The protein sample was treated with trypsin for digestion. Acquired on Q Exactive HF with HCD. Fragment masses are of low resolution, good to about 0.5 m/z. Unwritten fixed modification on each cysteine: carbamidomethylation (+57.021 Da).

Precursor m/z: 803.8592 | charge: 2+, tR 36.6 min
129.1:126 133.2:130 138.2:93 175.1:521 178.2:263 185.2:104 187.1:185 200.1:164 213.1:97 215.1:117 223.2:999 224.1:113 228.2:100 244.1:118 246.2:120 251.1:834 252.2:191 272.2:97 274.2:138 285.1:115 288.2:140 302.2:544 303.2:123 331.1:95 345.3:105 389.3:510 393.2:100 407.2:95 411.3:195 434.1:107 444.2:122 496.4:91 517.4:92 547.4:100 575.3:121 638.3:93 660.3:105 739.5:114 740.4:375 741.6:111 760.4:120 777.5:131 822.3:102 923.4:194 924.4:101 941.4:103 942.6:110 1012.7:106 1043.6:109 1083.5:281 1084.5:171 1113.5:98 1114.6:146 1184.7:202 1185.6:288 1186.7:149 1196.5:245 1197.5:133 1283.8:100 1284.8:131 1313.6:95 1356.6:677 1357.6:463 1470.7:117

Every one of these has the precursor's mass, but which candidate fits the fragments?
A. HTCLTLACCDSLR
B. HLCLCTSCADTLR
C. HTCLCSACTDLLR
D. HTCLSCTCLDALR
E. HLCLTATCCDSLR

Chosen: B (HLCLCTSCADTLR).

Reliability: 99%
Annotated peaks: 175.1 is y1+, 288.2 is y2+, 389.3 is y3+, 575.3 is y5+, 822.3 is y7+, 923.4 is y8+, 1083.5 is y9+, 1196.5 is y10+, 1356.6 is y11+, 251.1 is b2+, 411.3 is b3+, 660.3 is b11++, 393.2 is b3-H2O+, 223.2 is a2+, 496.4 is a4+, 924.4 is y8+ M+1, 1084.5 is y9+ M+1, 1197.5 is y10+ M+1, 1357.6 is y11+ M+1